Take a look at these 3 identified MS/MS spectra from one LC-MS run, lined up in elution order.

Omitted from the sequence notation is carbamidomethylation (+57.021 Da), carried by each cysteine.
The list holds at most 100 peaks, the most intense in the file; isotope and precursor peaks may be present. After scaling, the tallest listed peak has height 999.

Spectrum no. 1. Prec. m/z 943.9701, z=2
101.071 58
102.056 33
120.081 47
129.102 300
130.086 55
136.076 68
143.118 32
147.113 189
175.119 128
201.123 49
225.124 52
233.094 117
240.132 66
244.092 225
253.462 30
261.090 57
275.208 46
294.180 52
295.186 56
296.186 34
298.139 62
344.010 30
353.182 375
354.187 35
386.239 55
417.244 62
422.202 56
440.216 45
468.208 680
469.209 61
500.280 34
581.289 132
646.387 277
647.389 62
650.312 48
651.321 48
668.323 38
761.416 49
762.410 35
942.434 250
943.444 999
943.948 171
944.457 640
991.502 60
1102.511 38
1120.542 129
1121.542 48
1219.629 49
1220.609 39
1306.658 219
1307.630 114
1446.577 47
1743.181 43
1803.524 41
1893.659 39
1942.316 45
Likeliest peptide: [Gln->pyro-Glu]-QIQDISVETEDNKEKK - 99%
Identified fragments: 147.113 y1 +K; 275.208 y2 +K; 646.387 y5 +NKE; 761.416 y6 +D; 991.502 y8 +TE; 1120.542 y9 +E; 1219.629 y10 +V; 1306.658 y11 +S; 225.124 b2 +[Gln->pyro-Glu]-QI; 353.182 b3 +Q; 468.208 b4 +D; 581.289 b5 +I; 668.323 b6 +S; 129.102 y1-H2O; 130.086 y1-NH3; 386.239 y3-H2O; 650.312 b6-H2O; 440.216 a4; 201.123 int IS; 244.092 int QD; 500.280 int NKEK; 101.071 immonium Q; 102.056 immonium E; 354.187 b3 13C; 469.209 b4 13C; 647.389 y5 13C; 1121.542 y9 13C

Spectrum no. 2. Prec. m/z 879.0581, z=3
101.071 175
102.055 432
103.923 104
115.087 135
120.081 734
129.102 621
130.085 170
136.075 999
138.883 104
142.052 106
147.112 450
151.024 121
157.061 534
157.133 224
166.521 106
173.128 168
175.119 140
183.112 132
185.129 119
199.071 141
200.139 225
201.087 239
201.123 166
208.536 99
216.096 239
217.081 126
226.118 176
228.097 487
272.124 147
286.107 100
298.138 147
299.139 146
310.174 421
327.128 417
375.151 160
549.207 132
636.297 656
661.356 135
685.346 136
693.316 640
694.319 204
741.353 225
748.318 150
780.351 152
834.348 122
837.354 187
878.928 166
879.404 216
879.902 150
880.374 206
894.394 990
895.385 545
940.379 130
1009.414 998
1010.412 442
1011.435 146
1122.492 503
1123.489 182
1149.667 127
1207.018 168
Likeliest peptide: SSAESSLDFSQSSSLLN[Deamidated]GGSGPGGDYK - 90%
Identified fragments: 147.112 y1 +K; 310.174 y2 +Y; 636.297 y6; 693.316 y7 +G; 780.351 y8 +S; 894.394 y10 +GG; 1009.414 y11 +N[Deamidated]; 1122.492 y12 +L; 375.151 b4; 549.207 b6 +SS; 1011.435 b10; 129.102 y1-H2O; 130.085 y1-NH3; 157.061 b2-H2O; 228.097 b3-H2O; 173.128 int SL-CO; 183.112 int SL-H2O; 199.071 int ES-H2O; 201.087 int AE; 201.123 int SL; 216.096 int SQ; 217.081 int ES; 327.128 int PGGD; 101.071 immonium Q; 102.055 immonium E; 120.081 immonium F; 136.075 immonium Y; 694.319 y7 13C; 1010.412 y11 13C; 1123.489 y12 13C

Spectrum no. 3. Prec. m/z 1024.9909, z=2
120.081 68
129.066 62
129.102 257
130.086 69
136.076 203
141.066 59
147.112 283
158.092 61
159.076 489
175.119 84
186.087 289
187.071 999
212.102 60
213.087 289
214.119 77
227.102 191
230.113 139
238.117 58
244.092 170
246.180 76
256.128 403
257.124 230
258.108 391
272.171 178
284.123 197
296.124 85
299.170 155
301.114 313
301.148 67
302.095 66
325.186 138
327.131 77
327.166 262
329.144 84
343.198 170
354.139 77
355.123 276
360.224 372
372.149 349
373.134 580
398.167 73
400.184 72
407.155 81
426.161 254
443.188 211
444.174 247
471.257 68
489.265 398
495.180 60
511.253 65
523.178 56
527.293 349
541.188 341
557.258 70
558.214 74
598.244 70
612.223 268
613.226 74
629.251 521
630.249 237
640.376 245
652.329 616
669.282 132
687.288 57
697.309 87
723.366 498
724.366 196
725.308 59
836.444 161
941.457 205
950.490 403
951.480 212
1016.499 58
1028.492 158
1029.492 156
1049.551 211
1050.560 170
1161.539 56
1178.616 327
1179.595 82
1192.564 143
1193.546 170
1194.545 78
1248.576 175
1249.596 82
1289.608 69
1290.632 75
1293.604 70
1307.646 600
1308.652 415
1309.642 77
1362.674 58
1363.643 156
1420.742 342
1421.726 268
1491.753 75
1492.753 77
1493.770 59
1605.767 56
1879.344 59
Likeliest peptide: DAADANAIEEVNLAYENVK - 99%
Identified fragments: 147.112 y1 +K; 246.180 y2 +V; 360.224 y3 +N; 489.265 y4 +E; 652.329 y5 +Y; 723.366 y6 +A; 836.444 y7 +L; 950.490 y8 +N; 1049.551 y9 +V; 1307.646 y11 +EE; 1491.753 y13 +AI; 187.071 b2 +DA; 258.108 b3 +A; 373.134 b4 +D; 444.174 b5 +A; 558.214 b6 +N; 629.251 b7 +A; 129.102 y1-H2O; 130.086 y1-NH3; 343.198 y3-NH3; 471.257 y4-H2O; 355.123 b4-H2O; 426.161 b5-H2O; 541.188 b6-NH3; 612.223 b7-NH3; 725.308 b8-NH3; 159.076 a2; 230.113 a3; 158.092 int AN-CO; 186.087 int AN; 214.119 int VN; 244.092 int EN; 257.124 int ANA; 299.170 int NAI; 301.114 int DAN; 329.144 int AADA; 372.149 int ADAN; 407.155 int YEN; 136.076 immonium Y; 613.226 b7-NH3 13C; 630.249 b7 13C; 724.366 y6 13C; 1050.560 y9 13C; 1308.652 y11 13C; 1492.753 y13 13C; 1493.770 y13 13C2

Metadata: The sample was obtained from Homo sapiens. Sample details: run type: fraction series; material: post-mortem brain tissue; clinical group: dementia; fraction: ERLIC fraction 14. The experiment used HCD for fragmentation.